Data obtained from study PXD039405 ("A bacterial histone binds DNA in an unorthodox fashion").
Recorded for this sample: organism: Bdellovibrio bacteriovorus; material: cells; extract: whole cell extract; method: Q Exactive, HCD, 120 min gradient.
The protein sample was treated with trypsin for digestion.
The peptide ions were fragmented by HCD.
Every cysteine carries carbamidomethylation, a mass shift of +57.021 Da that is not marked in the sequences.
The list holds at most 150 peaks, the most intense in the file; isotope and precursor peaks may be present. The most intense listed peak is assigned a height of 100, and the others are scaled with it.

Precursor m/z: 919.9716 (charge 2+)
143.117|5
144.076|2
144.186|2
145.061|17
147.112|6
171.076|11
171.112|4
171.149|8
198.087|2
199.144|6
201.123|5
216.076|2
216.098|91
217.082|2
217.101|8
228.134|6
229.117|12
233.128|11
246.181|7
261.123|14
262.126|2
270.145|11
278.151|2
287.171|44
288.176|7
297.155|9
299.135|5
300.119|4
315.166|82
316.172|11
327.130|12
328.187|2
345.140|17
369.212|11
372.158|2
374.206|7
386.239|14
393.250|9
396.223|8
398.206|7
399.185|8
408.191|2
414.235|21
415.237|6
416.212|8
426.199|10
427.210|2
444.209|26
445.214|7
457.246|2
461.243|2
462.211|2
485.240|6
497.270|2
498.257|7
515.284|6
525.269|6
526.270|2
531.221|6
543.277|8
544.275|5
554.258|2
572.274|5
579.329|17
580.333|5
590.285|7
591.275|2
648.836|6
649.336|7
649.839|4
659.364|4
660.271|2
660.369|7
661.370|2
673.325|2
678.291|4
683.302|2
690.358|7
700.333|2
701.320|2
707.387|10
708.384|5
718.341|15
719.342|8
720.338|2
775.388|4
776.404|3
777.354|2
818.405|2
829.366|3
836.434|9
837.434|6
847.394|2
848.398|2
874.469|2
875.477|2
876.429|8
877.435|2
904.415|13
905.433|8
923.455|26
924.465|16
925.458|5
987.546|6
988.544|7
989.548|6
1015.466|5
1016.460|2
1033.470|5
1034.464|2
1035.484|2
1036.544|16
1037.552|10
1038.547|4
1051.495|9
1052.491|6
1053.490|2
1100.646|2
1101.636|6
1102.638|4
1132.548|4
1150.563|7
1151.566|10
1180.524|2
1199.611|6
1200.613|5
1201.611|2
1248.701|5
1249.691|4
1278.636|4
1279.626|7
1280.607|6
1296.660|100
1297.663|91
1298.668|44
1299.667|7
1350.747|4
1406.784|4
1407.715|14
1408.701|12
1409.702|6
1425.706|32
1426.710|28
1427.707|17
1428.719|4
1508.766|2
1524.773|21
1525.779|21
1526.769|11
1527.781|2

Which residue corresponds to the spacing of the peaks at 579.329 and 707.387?
They sit 128.058 apart, and that matches glutamine (Q) (residue mass 128.059).

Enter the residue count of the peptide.
Number of residues: 16.

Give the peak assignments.
ion	m/z
y1	147.11
y2	246.18
y3	393.25
y4	579.33
y5	707.39
y6	836.43
y7	923.46
y8	1036.54
y9	1199.61
y10	1296.66
y10(2+)	648.84
y11	1425.71
y12	1524.77
b2	145.06
b3	216.10
b4	315.17
b5	414.24
b6	543.28
b11	1132.55
y5-NH3	690.36
y10-NH3	1279.63
b3-H2O	198.09
b4-H2O	297.16
b5-H2O	396.22
b6-H2O	525.27
a4	287.17
a5	386.24
a6	515.28
int AV-CO	143.12
int AV	171.11
int VV-CO	171.15
int VV	199.14
int LS	201.12
int SE	217.08
int GAV	228.13
int VE	229.12
int PY-CO	233.13
int PY	261.12
int SEQ-H2O	327.13
int VVE	328.19
int SEQ	345.14
int PYL	374.21
int QWF	462.21
int SEQW	531.22
int PYLSE	590.29
int PYLSEQ	718.34
b3+i	217.10
int PY+i	262.13
a4+i	288.18
b4+i	316.17
b5+i	415.24
b6-H2O+i	526.27
b6+i	544.28
y4+i	580.33
y10(2+)+i	649.34
y10(2+)+2i	649.84
y5+i	708.38
int PYLSEQ+i	719.34
y6+i	837.43
y7+i	924.47
y8+i	1037.55
y8+2i	1038.55
y9+i	1200.61
y9+2i	1201.61
y10+i	1297.66
y10+2i	1298.67
y10+3i	1299.67
y11+i	1426.71
y11+2i	1427.71
y11+3i	1428.72
y12+i	1525.78
y12+2i	1526.77
y12+3i	1527.78

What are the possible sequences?
SGAVVEPYLSEQWFVK
Chance of being right: 99%
Could also be: n/a

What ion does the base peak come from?
For m/z 1296.660, the assignment is y10: the last 10 residues (PYLSEQWFVK), charge 1+.

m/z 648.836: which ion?
The annotation at m/z 648.836 is y10(2+), which stands for the last 10 residues (PYLSEQWFVK), charge 2+.

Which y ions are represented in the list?
y1, y2, y3, y4, y5, y6, y7, y8, y9, y10, y11 and y12.

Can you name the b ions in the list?
b2, b3, b4, b5, b6 and b11.